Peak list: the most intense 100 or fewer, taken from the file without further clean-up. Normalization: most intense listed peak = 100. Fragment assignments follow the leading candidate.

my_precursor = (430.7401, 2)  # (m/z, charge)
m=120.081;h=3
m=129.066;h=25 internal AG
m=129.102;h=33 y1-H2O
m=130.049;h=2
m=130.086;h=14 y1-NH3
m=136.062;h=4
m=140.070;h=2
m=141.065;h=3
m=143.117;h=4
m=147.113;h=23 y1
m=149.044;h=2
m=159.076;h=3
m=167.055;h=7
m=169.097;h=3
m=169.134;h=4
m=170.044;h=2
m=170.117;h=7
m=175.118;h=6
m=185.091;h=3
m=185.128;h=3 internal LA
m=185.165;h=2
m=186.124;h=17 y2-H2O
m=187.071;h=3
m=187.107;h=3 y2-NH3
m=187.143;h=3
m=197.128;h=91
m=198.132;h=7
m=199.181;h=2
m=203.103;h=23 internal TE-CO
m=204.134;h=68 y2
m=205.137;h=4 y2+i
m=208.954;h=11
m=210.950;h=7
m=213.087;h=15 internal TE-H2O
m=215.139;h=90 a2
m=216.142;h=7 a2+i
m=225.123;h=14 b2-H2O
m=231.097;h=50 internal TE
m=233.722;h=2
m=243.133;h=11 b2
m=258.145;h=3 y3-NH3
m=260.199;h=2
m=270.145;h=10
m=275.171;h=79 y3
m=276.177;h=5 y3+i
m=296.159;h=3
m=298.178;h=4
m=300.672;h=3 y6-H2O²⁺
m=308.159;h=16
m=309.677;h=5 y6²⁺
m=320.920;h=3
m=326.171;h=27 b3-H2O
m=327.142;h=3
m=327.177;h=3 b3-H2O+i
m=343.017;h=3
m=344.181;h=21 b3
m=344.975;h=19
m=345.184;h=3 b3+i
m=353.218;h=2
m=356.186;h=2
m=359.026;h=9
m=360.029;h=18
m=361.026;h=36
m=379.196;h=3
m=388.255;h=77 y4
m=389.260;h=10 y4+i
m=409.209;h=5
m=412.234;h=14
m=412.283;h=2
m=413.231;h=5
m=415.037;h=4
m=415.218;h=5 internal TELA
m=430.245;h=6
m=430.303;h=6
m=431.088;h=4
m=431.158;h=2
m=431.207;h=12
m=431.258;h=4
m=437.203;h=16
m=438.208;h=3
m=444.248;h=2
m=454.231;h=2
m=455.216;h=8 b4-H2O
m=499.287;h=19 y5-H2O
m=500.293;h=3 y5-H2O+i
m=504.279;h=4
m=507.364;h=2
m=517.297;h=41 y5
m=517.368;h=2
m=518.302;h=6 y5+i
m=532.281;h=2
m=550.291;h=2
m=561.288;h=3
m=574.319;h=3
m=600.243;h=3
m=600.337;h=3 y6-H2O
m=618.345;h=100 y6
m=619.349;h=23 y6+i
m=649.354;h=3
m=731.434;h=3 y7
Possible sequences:
#1 EITELAGK | almost certain
PTMs: none
Molecular formula: C37H65N9O14
Order not fixed by the main ion series: none

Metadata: The peptides come from proteins digested with trypsin. Fragment spectra were generated by HCD and measured on Q Exactive HF.